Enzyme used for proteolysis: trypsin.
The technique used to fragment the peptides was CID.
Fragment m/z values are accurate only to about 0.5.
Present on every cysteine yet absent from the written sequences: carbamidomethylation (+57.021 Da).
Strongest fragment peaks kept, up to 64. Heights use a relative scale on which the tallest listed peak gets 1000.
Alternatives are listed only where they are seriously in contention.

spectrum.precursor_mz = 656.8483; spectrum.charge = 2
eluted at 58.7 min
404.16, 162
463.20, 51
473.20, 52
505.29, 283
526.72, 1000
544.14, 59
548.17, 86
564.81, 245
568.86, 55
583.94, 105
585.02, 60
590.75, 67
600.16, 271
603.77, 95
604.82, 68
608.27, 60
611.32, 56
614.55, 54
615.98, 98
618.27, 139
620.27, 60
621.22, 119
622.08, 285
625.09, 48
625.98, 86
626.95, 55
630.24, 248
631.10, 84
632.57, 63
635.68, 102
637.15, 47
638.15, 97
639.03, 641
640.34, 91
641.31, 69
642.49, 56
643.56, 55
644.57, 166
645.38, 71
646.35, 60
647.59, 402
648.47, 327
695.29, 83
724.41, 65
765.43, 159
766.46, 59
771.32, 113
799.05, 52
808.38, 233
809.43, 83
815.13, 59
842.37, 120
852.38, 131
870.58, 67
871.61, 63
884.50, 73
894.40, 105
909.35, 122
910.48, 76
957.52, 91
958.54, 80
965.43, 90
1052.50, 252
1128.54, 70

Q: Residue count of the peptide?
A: Number of residues: 11.

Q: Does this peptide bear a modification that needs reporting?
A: No, none.

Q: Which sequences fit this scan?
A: ALYAEFLTTQR
Conf.: almost certain

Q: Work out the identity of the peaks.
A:
- 404.16: y3
- 505.29: y4
- 548.17: b5
- 564.81: y9²⁺
- 618.27: y5
- 621.22: y10²⁺
- 647.59: precursor-H2O²⁺
- 695.29: b6
- 765.43: y6
- 766.46: y6 isotope
- 808.38: b7
- 809.43: b7 isotope
- 894.40: y7
- 909.35: b8
- 910.48: b8 isotope
- 965.43: y8
- 1128.54: y9

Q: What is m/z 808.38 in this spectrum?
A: Peak at m/z 808.38, assigned b7: the first 7 residues (ALYAEFL), charge 1+.

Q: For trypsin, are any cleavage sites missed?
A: Zero.